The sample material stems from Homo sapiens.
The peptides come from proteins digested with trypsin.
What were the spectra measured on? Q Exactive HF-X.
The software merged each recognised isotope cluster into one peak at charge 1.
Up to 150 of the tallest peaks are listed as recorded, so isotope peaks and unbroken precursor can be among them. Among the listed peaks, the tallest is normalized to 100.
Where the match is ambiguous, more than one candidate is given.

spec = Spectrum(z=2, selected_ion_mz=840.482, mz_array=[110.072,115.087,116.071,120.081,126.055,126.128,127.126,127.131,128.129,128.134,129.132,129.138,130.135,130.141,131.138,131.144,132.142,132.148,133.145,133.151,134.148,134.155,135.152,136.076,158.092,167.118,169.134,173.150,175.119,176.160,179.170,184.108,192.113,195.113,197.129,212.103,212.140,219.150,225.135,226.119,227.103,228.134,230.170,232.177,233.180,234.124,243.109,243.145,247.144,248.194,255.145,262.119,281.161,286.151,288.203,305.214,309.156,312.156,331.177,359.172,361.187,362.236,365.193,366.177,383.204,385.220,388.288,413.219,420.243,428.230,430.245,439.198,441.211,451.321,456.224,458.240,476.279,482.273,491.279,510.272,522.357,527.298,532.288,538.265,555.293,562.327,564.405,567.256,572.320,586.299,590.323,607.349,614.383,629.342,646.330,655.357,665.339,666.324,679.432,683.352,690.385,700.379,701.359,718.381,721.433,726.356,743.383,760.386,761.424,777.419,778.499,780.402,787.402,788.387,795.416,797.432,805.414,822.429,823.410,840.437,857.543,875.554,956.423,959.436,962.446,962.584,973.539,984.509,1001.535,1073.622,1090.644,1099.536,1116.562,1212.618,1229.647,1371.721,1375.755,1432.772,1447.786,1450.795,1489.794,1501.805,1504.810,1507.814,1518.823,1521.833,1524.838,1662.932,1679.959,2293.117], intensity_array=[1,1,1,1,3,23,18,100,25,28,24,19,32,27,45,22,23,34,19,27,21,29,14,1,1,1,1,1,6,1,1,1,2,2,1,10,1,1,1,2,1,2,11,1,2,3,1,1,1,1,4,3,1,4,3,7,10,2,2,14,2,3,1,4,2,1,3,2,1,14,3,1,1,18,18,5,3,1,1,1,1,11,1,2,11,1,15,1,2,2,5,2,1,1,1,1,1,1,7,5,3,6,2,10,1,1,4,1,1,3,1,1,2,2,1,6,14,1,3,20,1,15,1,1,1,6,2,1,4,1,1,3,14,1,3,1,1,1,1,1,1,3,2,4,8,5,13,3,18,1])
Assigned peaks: 451.321 y1, 564.405 y2, 679.432 y3, 778.499 y4, 875.554 y5, 962.584 y6, 1090.644 y7, 362.236 b1, 476.279 b2, 590.323 b3, 718.381 b4, 805.414 b5, 1001.535 b7, 1116.562 b8, 1229.647 b9, 857.543 y5-H2O, 1073.622 y7-NH3, 701.359 b4-NH3, 787.402 b5-H2O, 788.387 b5-NH3, 984.509 b7-NH3, 1099.536 b8-NH3, 1212.618 b9-NH3, 562.327 a3, 690.385 a4, 777.419 a5, 973.539 a7, 1679.959 p, 312.156 int. PVD, 305.214 intact tag, 126.128 tag reporter, 127.126 tag reporter, 127.131 tag reporter, 128.129 tag reporter, 128.134 tag reporter, 129.132 tag reporter, 129.138 tag reporter, 130.135 tag reporter, 130.141 tag reporter, 131.138 tag reporter, 131.144 tag reporter, 132.142 tag reporter, 132.148 tag reporter, 133.145 tag reporter, 133.151 tag reporter, 134.148 tag reporter, 134.155 tag reporter, 135.152 tag reporter
Proposed peptides:
1. [TMTpro]-GNNQSPVDIK[TMTpro]: very strong
Modified residues: a TMTpro tag on the N-terminus and a TMTpro tag on K10 | Chemical formula: C60[13C]14H124N16[15N]4O23 | Bonds covered: 9 of 9 | Neutral mass: 1678.949 Da | Order not shown by the fragments: none